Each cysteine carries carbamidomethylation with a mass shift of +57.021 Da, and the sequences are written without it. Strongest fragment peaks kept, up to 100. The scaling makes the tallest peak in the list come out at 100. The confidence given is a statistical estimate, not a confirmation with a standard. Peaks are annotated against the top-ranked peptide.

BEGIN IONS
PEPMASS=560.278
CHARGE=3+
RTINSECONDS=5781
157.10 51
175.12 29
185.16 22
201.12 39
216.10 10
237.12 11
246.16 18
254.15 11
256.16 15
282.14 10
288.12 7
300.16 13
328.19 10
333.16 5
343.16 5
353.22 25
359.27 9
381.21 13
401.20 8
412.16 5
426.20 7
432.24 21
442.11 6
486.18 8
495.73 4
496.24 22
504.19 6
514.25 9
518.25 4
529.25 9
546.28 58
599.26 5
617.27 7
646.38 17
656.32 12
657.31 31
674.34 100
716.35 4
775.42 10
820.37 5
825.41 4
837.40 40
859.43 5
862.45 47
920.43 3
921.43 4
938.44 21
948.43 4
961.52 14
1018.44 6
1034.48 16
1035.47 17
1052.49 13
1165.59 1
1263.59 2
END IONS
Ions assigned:
mz,ion
175.12,y1
216.10,internal NT
246.16,y2
282.14,b3-H2O
300.16,b3
328.19,internal LVD
343.16,internal DIN
381.21,b4-H2O
432.24,y3
496.24,b5-H2O
514.25,b5
529.25,y4-NH3
546.28,y4
657.31,y5-NH3
674.34,y5
820.37,y6-NH3
837.40,y6
920.43,y7-H2O
921.43,y7-H2O M+1
938.44,y7
1034.48,y8-H2O
1035.47,y8-NH3
1052.49,y8
Plausible peptides:
1) EGLVDINTYQNWAR	near certain
Calculated monoisotopic mass: 1677.8111 Da
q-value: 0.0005

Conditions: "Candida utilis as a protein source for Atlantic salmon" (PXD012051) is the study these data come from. Material from Salmo salar was analysed. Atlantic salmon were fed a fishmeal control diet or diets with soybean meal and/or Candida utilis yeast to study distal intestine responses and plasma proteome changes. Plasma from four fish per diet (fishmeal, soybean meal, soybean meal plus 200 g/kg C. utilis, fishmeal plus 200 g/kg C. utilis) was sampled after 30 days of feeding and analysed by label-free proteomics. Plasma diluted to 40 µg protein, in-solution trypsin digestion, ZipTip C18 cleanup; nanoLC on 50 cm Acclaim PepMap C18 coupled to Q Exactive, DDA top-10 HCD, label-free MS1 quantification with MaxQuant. Recorded for this sample: material: blood plasma. Protease used: trypsin. The mass spectrometer used for acquisition was Q Exactive.